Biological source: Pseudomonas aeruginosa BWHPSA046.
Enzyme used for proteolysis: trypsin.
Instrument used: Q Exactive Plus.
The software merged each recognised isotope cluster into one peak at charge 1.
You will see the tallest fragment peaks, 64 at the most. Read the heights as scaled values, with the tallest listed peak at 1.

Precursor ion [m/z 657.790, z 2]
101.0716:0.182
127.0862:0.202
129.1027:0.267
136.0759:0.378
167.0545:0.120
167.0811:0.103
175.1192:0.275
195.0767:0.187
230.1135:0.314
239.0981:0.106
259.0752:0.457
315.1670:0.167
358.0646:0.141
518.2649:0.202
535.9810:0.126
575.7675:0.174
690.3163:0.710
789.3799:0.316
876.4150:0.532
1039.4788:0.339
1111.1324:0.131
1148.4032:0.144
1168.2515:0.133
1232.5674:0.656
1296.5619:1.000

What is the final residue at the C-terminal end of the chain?
R (arginine).

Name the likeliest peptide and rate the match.
QM(+15.99)YSVD(+57.02)SAANR, 90%

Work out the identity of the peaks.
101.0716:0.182 a1
127.0862:0.202 n/a
129.1027:0.267 n/a
136.0759:0.378 imm. Y
167.0545:0.120 n/a
167.0811:0.103 n/a
175.1192:0.275 y1
195.0767:0.187 n/a
230.1135:0.314 internal SAA
239.0981:0.106 n/a
259.0752:0.457 b2-NH3
315.1670:0.167 n/a
358.0646:0.141 n/a
518.2649:0.202 y5
535.9810:0.126 n/a
575.7675:0.174 n/a
690.3163:0.710 y6
789.3799:0.316 y7
876.4150:0.532 y8
1039.4788:0.339 y9
1111.1324:0.131 n/a
1148.4032:0.144 n/a
1168.2515:0.133 n/a
1232.5674:0.656 n/a
1296.5619:1.000 n/a

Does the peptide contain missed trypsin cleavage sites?
No, none.

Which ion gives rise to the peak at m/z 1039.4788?
m/z 1039.4788 is labelled y9, which refers to the last 9 residues (YSVDSAANR), charge 1+.